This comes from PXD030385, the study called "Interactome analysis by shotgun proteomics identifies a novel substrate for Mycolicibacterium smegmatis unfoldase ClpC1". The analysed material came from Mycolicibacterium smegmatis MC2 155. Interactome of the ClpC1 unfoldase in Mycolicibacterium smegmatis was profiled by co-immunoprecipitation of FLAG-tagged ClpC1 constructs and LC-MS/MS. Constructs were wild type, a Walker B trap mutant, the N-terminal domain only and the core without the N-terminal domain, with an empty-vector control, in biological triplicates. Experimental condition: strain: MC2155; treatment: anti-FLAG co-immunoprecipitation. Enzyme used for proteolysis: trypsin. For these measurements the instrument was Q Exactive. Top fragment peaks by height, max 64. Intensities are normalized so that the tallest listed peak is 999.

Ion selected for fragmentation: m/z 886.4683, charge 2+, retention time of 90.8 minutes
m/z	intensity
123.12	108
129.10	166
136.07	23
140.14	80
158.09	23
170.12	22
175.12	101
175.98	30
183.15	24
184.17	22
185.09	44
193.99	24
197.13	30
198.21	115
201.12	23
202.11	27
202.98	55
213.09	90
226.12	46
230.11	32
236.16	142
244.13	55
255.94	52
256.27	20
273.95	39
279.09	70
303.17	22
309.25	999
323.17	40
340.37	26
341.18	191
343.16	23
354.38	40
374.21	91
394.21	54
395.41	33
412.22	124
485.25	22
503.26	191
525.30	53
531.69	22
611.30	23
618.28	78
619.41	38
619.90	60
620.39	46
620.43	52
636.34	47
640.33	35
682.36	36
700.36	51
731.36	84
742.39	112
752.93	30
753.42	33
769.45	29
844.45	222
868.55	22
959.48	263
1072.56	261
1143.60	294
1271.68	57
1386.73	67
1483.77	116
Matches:
1. [+27.9949]-FLPDKAIDLIDEAGAR - strong
Mods: formylation on the N-terminus | Elemental formula: C79H126N20O26 | Theoretical neutral mass: 1770.9152 Da | Error: +3.9 ppm | Matched intensity: 47% | Taxon: Mycolicibacterium smegmatis | Neutral mass: 1770.922 Da
Fragment annotation:
| m/z | ion |
|---|---|
| 175.12 | y1 |
| 303.17 | y3 |
| 374.21 | y4 |
| 503.26 | y5 |
| 618.28 | y6 |
| 731.36 | y7 |
| 844.45 | y8 |
| 959.48 | y9 |
| 1072.56 | y10 |
| 1143.60 | y11 |
| 1271.68 | y12 |
| 636.34 | y12++ |
| 1386.73 | y13 |
| 1483.77 | y14 |
| 742.39 | y14++ |
| 700.36 | b6 |
| 158.09 | y1-NH3 |
| 485.25 | y5-H2O |
| 682.36 | b6-H2O |
| 341.18 | int(PDK) |
| 412.22 | int(PDKA) |
| 525.30 | int(PDKAI) |
| 640.33 | int(PDKAID) |